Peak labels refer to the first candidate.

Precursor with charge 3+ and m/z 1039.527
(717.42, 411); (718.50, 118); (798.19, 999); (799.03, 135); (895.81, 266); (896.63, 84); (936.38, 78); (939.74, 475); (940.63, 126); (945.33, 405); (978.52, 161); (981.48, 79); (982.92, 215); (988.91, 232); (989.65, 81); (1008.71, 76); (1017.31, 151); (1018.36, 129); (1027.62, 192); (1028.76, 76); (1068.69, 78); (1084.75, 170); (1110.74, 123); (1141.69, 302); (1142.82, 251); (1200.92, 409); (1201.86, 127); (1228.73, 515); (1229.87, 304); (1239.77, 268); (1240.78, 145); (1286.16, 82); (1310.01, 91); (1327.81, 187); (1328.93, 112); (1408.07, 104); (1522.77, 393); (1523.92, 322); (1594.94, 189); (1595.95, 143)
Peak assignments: 717.42 [y(6)], 718.50 [y(6) isotope], 798.19 [y(16)++], 895.81 [b(16)++], 936.38 [b(17)-H2O++], 939.74 [y(18)++], 945.33 [b(17)++], 981.48 [b(9)], 988.91 [b(18)++], 1017.31 [b(19)++], 1027.62 [y(9)], 1028.76 [y(9) isotope], 1068.69 [y(20)++], 1084.75 [y(10)], 1110.74 [b(10)], 1141.69 [y(11)], 1142.82 [y(11) isotope], 1200.92 [b(23)++], 1228.73 [y(12)], 1229.87 [y(12) isotope], 1239.77 [b(11)], 1240.78 [b(11) isotope], 1286.16 [b(25)++], 1327.81 [y(13)], 1328.93 [y(13) isotope], 1522.77 [b(13)], 1523.92 [b(13) isotope], 1594.94 [y(16)], 1595.95 [y(16) isotope]
Peptide matches:
* LRPTAVDDIEEPWPGLVSGGPNVGLQDER	90%
Formula: C136H214N38O46
Explained intensity: 85%
Cleavages seen: 11 of 28
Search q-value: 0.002
Taxon: Butyrivibrio fibrisolvens
Measured neutral mass: 3115.559 Da
Termini: one end was not made by the enzyme
Residues whose order the peaks leave open: L1-I9, P12-W13, P14-L16, P21-V23, G24-L25, Q26-R29

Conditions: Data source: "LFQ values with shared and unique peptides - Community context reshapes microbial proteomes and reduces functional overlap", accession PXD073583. Proteolysis: trypsin. Dissociation method: CID. Fragment masses are of low resolution, good to about 0.5 m/z.